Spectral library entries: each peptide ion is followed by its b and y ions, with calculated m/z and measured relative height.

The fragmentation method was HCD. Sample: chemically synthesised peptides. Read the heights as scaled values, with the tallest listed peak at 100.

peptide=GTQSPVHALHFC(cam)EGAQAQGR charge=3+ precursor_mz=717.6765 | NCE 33
m/z = 159.08 abundance = 15 label = b2
m/z = 175.12 abundance = 12 label = y1
m/z = 232.14 abundance = 7 label = y2
m/z = 287.14 abundance = 7 label = b3
m/z = 360.20 abundance = 6 label = y3
m/z = 374.17 abundance = 11 label = b4
m/z = 431.24 abundance = 14 label = y4
m/z = 488.72 abundance = 4 label = y9^2
m/z = 514.77 abundance = 12 label = b10^2
m/z = 559.29 abundance = 15 label = y5
m/z = 562.25 abundance = 4 label = y10^2
m/z = 588.30 abundance = 3 label = b11^2
m/z = 630.33 abundance = 10 label = y6
m/z = 630.78 abundance = 22 label = y11^2
m/z = 668.32 abundance = 3 label = b12^2
m/z = 687.35 abundance = 50 label = y7
m/z = 707.35 abundance = 8 label = b7
m/z = 722.84 abundance = 13 label = y13^2
m/z = 732.84 abundance = 3 label = b13^2
m/z = 761.35 abundance = 3 label = b14^2
m/z = 778.38 abundance = 7 label = b8
m/z = 791.37 abundance = 60 label = y14^2
m/z = 796.87 abundance = 2 label = b15^2
m/z = 816.40 abundance = 37 label = y8
m/z = 840.90 abundance = 14 label = y15^2
m/z = 889.43 abundance = 100 label = y16^2
m/z = 891.47 abundance = 14 label = b9
m/z = 932.95 abundance = 52 label = y17^2
m/z = 976.43 abundance = 72 label = y9
m/z = 988.96 abundance = 17 label = b19^2
m/z = 1028.53 abundance = 7 label = b10
m/z = 1123.49 abundance = 69 label = y10
m/z = 1260.55 abundance = 50 label = y11
m/z = 1373.64 abundance = 33 label = y12
m/z = 1444.68 abundance = 21 label = y13
m/z = 1581.73 abundance = 2 label = y14

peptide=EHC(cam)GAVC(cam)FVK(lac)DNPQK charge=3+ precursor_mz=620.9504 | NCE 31
m/z = 147.11 abundance = 100 label = y1
m/z = 267.11 abundance = 15 label = b2
m/z = 275.17 abundance = 4 label = y2
m/z = 372.22 abundance = 32 label = y3
m/z = 401.21 abundance = 12 label = y6^2
m/z = 450.74 abundance = 6 label = y7^2
m/z = 481.19 abundance = 1 label = b8^2
m/z = 484.16 abundance = 4 label = b4
m/z = 486.27 abundance = 21 label = y4
m/z = 530.72 abundance = 2 label = b9^2
m/z = 601.29 abundance = 25 label = y5
m/z = 630.78 abundance = 1 label = b10^2
m/z = 793.84 abundance = 1 label = b13^2
m/z = 801.41 abundance = 53 label = y6
m/z = 900.48 abundance = 34 label = y7
m/z = 961.37 abundance = 2 label = b8
m/z = 1047.55 abundance = 13 label = y8

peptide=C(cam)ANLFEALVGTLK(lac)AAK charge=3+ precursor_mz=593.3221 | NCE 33
m/z = 145.10 abundance = 1 label = y3^2
m/z = 147.11 abundance = 5 label = y1
m/z = 218.15 abundance = 7 label = y2
m/z = 289.19 abundance = 16 label = y3
m/z = 301.70 abundance = 1 label = y5^2
m/z = 352.22 abundance = 1 label = y6^2
m/z = 380.73 abundance = 1 label = y7^2
m/z = 430.27 abundance = 2 label = y8^2
m/z = 489.30 abundance = 20 label = y4
m/z = 602.39 abundance = 11 label = y5
m/z = 703.43 abundance = 15 label = y6
m/z = 760.46 abundance = 100 label = y7
m/z = 859.52 abundance = 41 label = y8
m/z = 972.61 abundance = 5 label = y9
m/z = 1043.65 abundance = 2 label = y10
m/z = 1075.52 abundance = 1 label = b10
m/z = 1172.69 abundance = 1 label = y11

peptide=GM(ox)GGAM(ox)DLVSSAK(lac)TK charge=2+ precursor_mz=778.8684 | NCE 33
m/z = 147.11 abundance = 11 label = y1
m/z = 205.06 abundance = 17 label = b2
m/z = 248.16 abundance = 17 label = y2
m/z = 262.09 abundance = 4 label = b3
m/z = 319.11 abundance = 5 label = b4
m/z = 390.14 abundance = 6 label = b5
m/z = 448.28 abundance = 21 label = y3
m/z = 519.31 abundance = 15 label = y4
m/z = 537.18 abundance = 3 label = b6
m/z = 606.35 abundance = 26 label = y5
m/z = 652.21 abundance = 3 label = b7
m/z = 693.38 abundance = 100 label = y6
m/z = 765.29 abundance = 2 label = b8
m/z = 792.45 abundance = 69 label = y7
m/z = 864.36 abundance = 3 label = b9
m/z = 905.53 abundance = 29 label = y8
m/z = 1020.56 abundance = 46 label = y9
m/z = 1167.59 abundance = 21 label = y10
m/z = 1238.63 abundance = 7 label = y11
m/z = 1295.65 abundance = 4 label = y12
m/z = 1352.67 abundance = 16 label = y13

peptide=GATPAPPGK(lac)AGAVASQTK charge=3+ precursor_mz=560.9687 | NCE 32
m/z = 129.07 abundance = 18 label = b2
m/z = 147.11 abundance = 36 label = y1
m/z = 188.61 abundance = 1 label = y3^2
m/z = 230.11 abundance = 43 label = b3
m/z = 248.16 abundance = 11 label = y2
m/z = 317.18 abundance = 7 label = y6^2
m/z = 352.70 abundance = 2 label = y7^2
m/z = 376.22 abundance = 4 label = y3
m/z = 398.20 abundance = 6 label = b5
m/z = 416.73 abundance = 8 label = y9^2
m/z = 425.23 abundance = 6 label = b9^2
m/z = 460.75 abundance = 5 label = b10^2
m/z = 463.25 abundance = 25 label = y4
m/z = 495.26 abundance = 17 label = b6
m/z = 516.79 abundance = 2 label = y10^2
m/z = 534.29 abundance = 52 label = y5
m/z = 545.30 abundance = 1 label = y11^2
m/z = 592.31 abundance = 3 label = b7
m/z = 593.82 abundance = 9 label = y12^2
m/z = 633.36 abundance = 45 label = y6
m/z = 642.35 abundance = 100 label = y13^2
m/z = 653.34 abundance = 3 label = b15^2
m/z = 677.87 abundance = 2 label = y14^2
m/z = 704.39 abundance = 13 label = y7
m/z = 717.37 abundance = 2 label = b16^2
m/z = 726.40 abundance = 9 label = y15^2
m/z = 761.42 abundance = 51 label = y8
m/z = 832.45 abundance = 37 label = y9
m/z = 849.45 abundance = 3 label = b9
m/z = 920.48 abundance = 7 label = b10
m/z = 977.51 abundance = 1 label = b11
m/z = 1032.57 abundance = 2 label = y10
m/z = 1048.54 abundance = 1 label = b12
m/z = 1089.59 abundance = 7 label = y11
m/z = 1186.64 abundance = 4 label = y12